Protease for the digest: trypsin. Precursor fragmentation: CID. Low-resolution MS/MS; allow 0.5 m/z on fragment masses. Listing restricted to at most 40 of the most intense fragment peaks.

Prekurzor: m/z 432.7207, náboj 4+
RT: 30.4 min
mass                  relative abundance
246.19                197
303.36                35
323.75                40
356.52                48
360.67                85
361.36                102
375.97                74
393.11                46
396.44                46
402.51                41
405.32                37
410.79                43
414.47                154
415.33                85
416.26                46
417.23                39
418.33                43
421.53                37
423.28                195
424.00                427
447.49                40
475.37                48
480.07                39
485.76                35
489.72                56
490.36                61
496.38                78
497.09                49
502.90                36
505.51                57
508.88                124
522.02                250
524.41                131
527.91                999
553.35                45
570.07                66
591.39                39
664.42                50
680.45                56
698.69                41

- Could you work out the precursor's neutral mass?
  1726.854 Da, the result of (m/z minus 1.00728) times 4.

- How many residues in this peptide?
  Peptide length = 14 residues.

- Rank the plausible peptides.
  {"FGKEQEEEKVYSVR": "99%"}

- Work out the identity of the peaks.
  - 360.67: b6++
- 361.36: y3
- 423.28: y10+++
- 508.88: y12+++
- 524.41: y4
- 527.91: y13+++
- 553.35: b9++

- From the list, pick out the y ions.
  y3, y4, y10, y12 and y13.

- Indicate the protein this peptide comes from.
  Uncharacterized protein (A0A8W8NCG2), residues 66 to 79; the same sequence is also encoded elsewhere (other genes: 3).